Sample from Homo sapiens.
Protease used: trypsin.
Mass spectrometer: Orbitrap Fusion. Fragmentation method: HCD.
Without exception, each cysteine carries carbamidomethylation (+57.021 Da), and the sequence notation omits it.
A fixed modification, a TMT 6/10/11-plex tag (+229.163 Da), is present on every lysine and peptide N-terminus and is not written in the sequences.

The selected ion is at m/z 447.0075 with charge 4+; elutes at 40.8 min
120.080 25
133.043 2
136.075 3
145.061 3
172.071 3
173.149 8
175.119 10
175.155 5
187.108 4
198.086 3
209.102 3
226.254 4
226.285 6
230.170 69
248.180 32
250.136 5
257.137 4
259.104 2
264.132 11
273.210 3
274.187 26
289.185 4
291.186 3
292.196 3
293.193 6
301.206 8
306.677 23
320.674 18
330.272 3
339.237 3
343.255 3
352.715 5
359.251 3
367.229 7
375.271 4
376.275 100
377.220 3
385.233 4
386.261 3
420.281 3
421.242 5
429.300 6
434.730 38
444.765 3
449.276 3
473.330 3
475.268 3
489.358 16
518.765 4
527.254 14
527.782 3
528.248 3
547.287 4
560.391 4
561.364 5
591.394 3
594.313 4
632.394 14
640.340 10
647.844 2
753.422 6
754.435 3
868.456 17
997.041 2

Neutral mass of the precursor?
Using (m/z − 1.00728) × 4, the mass is 1784.001 Da.

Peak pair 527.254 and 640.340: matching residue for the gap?
With a residue mass of 113.084, leucine or isoleucine (L/I) matches the gap of 113.086.

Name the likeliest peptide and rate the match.
1. HCILDVSGNAIK (confidence 0.99)

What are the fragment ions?
Imm-C(cam)	133.04
internal-SG	145.06
internal-GN	172.07
internal-VS	187.11
whole tag	230.17
internal-SGN	259.10
b2 2+	264.13
b3 2+	320.67
a1	339.24
y1-NH3	359.25
b1	367.23
y1	376.28
b4 2+	377.22
b5 2+	434.73
y2	489.36
b2	527.25
b7 2+	527.78
b8-H2O 2+	547.29
y3	560.39
b3	640.34
b4	753.42
b5	868.46